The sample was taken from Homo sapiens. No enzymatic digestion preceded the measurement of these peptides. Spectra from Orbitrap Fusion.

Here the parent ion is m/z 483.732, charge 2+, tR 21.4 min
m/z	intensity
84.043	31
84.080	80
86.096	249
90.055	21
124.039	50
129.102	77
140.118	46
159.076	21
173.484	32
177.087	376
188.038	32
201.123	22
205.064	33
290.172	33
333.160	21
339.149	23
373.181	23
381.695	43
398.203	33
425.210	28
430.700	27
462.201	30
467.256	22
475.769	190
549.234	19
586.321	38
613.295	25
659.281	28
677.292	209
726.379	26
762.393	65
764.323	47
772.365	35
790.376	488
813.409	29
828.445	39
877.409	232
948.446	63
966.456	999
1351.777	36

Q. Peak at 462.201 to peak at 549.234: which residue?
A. Peak-to-peak difference 87.033; matches serine (S), residue mass 87.032.

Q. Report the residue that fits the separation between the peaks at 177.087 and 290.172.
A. The separation is 113.085, consistent with leucine or isoleucine (L/I) at residue mass 113.084.

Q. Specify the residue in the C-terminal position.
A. A (alanine).

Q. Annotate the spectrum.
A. 84.043 imm E-18, 84.080 imm K-17, 86.096 imm L/I, 90.055 y1, 159.076 y2-18, 177.087 y2, 201.123 internal IS, 205.064 b2, 290.172 y3, 333.160 b3, 339.149 b6^2+, 398.203 b4-64, 462.201 b4, 549.234 b5, 613.295 b6-64, 659.281 b6-18, 677.292 b6, 726.379 b7-64, 762.393 y7, 772.365 b7-18, 790.376 b7, 813.409 b8-64, 877.409 b8, 966.456 precursor

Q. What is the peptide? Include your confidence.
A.
1. GM[Oxidation]KESQISA | 99%